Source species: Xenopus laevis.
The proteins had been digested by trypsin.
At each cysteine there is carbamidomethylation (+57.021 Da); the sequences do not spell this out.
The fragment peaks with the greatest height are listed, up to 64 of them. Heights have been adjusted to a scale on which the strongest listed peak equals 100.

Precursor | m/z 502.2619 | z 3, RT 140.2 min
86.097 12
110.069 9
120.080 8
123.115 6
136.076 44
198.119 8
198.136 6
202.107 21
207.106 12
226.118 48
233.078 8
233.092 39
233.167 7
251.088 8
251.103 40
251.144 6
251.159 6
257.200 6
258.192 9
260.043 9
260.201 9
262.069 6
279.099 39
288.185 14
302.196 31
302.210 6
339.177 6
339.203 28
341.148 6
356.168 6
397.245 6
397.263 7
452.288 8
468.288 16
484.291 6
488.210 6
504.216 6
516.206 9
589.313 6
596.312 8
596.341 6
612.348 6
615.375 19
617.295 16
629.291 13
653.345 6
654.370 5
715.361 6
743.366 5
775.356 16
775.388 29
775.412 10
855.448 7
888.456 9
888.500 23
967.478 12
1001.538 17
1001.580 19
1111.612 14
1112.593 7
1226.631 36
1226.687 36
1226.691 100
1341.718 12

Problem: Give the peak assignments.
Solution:
- 86.097: immonium L/I
- 110.069: immonium H
- 120.080: immonium F
- 136.076: immonium Y
- 251.103: a2
- 260.201: y2
- 279.099: b2
- 339.203: internal PQL
- 341.148: internal DPQ
- 397.263: y3
- 452.288: internal PQLL
- 468.288: y4
- 504.216: b4
- 516.206: internal CFAH
- 589.313: a5
- 615.375: y5
- 617.295: b5
- 775.388: y6
- 888.456: y7
- 1001.580: y8
- 1112.593: y9-NH3
- 1226.687: y10
- 1341.718: y11

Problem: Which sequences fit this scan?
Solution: YDPQLLCFAHLK, 99%

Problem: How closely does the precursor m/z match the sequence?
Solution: Compared with the calculated m/z (502.2588), the error amounts to +6.3 ppm.